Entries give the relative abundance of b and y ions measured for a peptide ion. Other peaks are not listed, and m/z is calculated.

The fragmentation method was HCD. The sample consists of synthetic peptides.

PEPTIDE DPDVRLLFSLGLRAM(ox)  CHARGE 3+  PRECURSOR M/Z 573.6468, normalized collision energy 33
(166.0532 40) = y(1)
(213.0870 60) = b(2)
(237.0903 30) = y(2)
(282.1521 10) = y(5)++
(292.1454 20) = b(5)++
(328.1139 60) = b(3)
(338.6942 50) = y(6)++
(348.6874 70) = b(6)++
(393.1915 70) = y(3)
(405.2294 90) = b(7)++
(478.7636 70) = b(8)++
(506.2755 120) = y(4)
(522.2797 60) = b(9)++
(563.2970 999) = y(5)
(583.2834 60) = b(5)
(646.8790 60) = y(11)++
(676.3810 230) = y(6)
(696.3675 160) = b(6)
(753.9267 220) = y(13)++
(763.4131 300) = y(7)
(802.4531 10) = y(14)++
(809.4516 220) = b(7)
(910.4815 120) = y(8)
(956.5200 90) = b(8)
(1043.5520 140) = b(9)
(1213.6576 10) = b(11)

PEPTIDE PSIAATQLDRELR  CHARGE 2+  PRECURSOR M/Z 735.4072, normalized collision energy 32
(175.1190 500) = y(1)
(185.0921 278) = b(2)
(288.2030 999) = y(2)
(298.1761 222) = b(3)
(369.2133 222) = b(4)
(417.2456 166) = y(3)
(440.2504 111) = b(5)
(573.3467 666) = y(4)
(643.3647 111) = y(11)++
(686.8808 111) = y(12)++
(897.4677 222) = b(9)
(1053.5687 55) = b(10)
(1182.6113 500) = b(11)
(1295.6954 222) = b(12)

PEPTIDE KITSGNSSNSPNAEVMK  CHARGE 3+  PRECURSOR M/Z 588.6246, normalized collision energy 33
(147.1128 220) = y(1)
(242.1863 60) = b(2)
(278.1533 160) = y(2)
(343.2340 80) = b(3)
(344.6848 70) = b(7)++
(377.2217 140) = y(3)
(394.7022 460) = y(7)++
(430.2660 20) = b(4)
(438.2182 90) = y(8)++
(487.2875 80) = b(5)
(488.7383 60) = b(10)++
(506.2643 130) = y(4)
(577.3014 190) = y(5)
(601.3304 160) = b(6)
(688.3624 180) = b(7)
(691.3444 270) = y(6)
(694.3260 30) = b(14)++
(775.3945 160) = b(8)
(788.3971 999) = y(7)
(875.4291 300) = y(8)
(889.4374 210) = b(9)
(976.4694 90) = b(10)
(989.4720 200) = y(9)
(1076.5040 30) = y(10)

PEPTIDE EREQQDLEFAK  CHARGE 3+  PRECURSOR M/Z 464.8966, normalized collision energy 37
(147.1128 999) = y(1)
(183.1128 50) = y(3)++
(218.1499 639) = y(2)
(286.1510 200) = b(2)
(365.2183 529) = y(3)
(415.1936 170) = b(3)
(494.2609 380) = y(4)
(543.2521 300) = b(4)
(607.3450 270) = y(5)
(671.3107 40) = b(5)
(722.3719 200) = y(6)
(786.3376 250) = b(6)

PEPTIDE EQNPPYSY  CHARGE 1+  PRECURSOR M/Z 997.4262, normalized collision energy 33
(258.1085 40) = b(2)
(269.1132 20) = y(2)
(372.1514 20) = b(3)
(432.1765 10) = y(3)
(529.2293 140) = y(4)
(626.2820 999) = y(5)
(740.3250 30) = y(6)
(816.3522 20) = b(7)

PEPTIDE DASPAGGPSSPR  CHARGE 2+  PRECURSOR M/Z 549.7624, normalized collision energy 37
(175.1190 20) = y(1)
(187.0713 340) = b(2)
(272.1717 80) = y(2)
(274.1034 100) = b(3)
(300.6586 20) = y(6)++
(359.2037 40) = y(3)
(371.1561 20) = b(4)
(413.2143 689) = y(9)++
(446.2358 30) = y(4)
(456.7303 60) = y(10)++
(543.2885 270) = y(5)
(600.3100 240) = y(6)
(657.3315 999) = y(7)
(728.3686 719) = y(8)
(825.4213 589) = y(9)
(912.4534 50) = y(10)

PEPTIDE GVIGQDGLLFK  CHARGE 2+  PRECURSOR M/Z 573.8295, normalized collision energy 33
(147.1128 170) = y(1)
(157.0972 150) = b(2)
(270.1812 70) = b(3)
(294.1812 370) = y(2)
(327.2027 40) = b(4)
(407.2653 240) = y(3)
(410.7318 20) = y(7)++
(495.7846 50) = y(9)++
(520.3494 30) = y(4)
(577.3708 190) = y(5)
(692.3978 210) = y(6)
(820.4564 100) = y(7)
(877.4778 999) = y(8)
(990.5618 280) = y(9)

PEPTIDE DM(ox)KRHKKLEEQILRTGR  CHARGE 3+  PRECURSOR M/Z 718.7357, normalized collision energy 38
(175.1190 583) = y(1)
(232.1404 166) = y(2)
(333.1881 333) = y(3)
(358.2323 83) = y(6)++
(422.2616 833) = y(7)++
(486.7829 833) = y(8)++
(551.3042 166) = y(9)++
(602.3733 83) = y(5)
(607.8462 250) = y(10)++
(671.8937 500) = y(11)++
(735.9412 500) = y(12)++
(804.4706 999) = y(13)++

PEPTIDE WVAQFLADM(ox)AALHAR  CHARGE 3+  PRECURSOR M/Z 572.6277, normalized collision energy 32
(175.1190 260) = y(1)
(246.1561 330) = y(2)
(248.6532 40) = y(4)++
(284.1717 80) = y(5)++
(286.1550 629) = b(2)
(319.6903 30) = y(6)++
(357.1921 160) = b(3)
(383.2150 599) = y(3)
(393.2080 150) = y(7)++
(450.7214 190) = y(8)++
(485.2507 50) = b(4)
(486.2400 400) = y(9)++
(496.2990 549) = y(4)
(542.7820 370) = y(10)++
(567.3362 559) = y(5)
(616.3162 589) = y(11)++
(632.3191 50) = b(5)
(638.3733 629) = y(6)
(680.3455 120) = y(12)++
(715.8641 799) = y(13)++
(745.4032 50) = b(6)
(765.3983 160) = y(14)++
(785.4087 330) = y(7)
(900.4356 569) = y(8)
(931.4672 50) = b(8)
(971.4727 999) = y(9)
(1084.5568 380) = y(10)
(1231.6252 270) = y(11)

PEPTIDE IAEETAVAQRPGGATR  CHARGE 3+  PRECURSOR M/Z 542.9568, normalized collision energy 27
(185.1284 220) = b(2)
(314.1711 50) = b(3)
(357.7039 20) = y(7)++
(421.7332 40) = y(8)++
(443.2137 30) = b(4)
(457.2518 200) = y(9)++
(506.7859 190) = y(10)++
(542.3045 250) = y(11)++
(558.2994 30) = y(6)
(592.8284 360) = y(12)++
(615.2985 10) = b(6)
(657.3497 370) = y(13)++
(721.8710 999) = y(14)++
(757.3895 639) = y(15)++